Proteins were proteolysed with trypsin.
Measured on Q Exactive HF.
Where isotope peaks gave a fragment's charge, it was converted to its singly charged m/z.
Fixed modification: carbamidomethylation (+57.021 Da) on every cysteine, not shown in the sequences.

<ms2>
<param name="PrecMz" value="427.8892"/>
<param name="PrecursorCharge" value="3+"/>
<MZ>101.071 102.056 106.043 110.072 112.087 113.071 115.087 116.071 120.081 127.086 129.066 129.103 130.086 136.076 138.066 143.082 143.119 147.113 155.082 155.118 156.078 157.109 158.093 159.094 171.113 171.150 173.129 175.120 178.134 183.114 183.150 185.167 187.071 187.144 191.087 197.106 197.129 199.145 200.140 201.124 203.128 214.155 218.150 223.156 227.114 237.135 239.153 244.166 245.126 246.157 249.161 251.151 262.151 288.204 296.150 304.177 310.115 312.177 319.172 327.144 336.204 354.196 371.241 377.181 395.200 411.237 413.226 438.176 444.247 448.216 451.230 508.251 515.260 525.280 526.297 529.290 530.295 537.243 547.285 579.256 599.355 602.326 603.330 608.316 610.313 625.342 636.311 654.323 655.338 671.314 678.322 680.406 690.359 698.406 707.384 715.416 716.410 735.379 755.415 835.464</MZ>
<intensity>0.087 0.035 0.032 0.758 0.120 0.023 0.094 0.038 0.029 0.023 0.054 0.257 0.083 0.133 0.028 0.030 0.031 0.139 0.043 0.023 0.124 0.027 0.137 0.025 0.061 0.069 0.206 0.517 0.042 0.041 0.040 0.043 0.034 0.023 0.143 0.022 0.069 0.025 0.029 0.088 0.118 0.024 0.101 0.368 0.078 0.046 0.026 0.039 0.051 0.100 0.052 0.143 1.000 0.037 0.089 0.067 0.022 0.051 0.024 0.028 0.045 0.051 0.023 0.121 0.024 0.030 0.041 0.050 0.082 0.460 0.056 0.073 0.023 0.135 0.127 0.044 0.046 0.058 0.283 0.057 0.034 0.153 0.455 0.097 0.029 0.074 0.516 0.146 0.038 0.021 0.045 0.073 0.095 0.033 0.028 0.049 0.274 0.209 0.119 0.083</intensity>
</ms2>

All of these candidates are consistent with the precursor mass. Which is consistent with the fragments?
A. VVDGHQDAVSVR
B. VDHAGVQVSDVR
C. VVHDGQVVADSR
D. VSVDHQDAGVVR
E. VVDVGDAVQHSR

C
Matched ions (b and y): 4 for A, 1 for B, 11 for C, 1 for D and 3 for E.

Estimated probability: 0.99
Assigned peaks: 175.12 y1, 262.15 y2, 377.18 y3, 448.22 y4, 547.29 y5, 199.15 b2, 336.20 b3, 451.23 b4, 508.25 b5, 636.31 b6, 735.38 b7, 157.11 y1-H2O, 158.09 y1-NH3, 245.13 y2-NH3, 171.15 a2, 608.32 a6, 707.38 a7, 143.12 internal VA-CO, 171.11 internal VA, 187.07 internal AD, 237.14 internal VH, 310.12 internal HDG, 438.18 internal HDGQ, 101.07 Q immonium, 110.07 H immonium, 112.09 R-NH3 immonium, 159.09 y1-NH3 iso1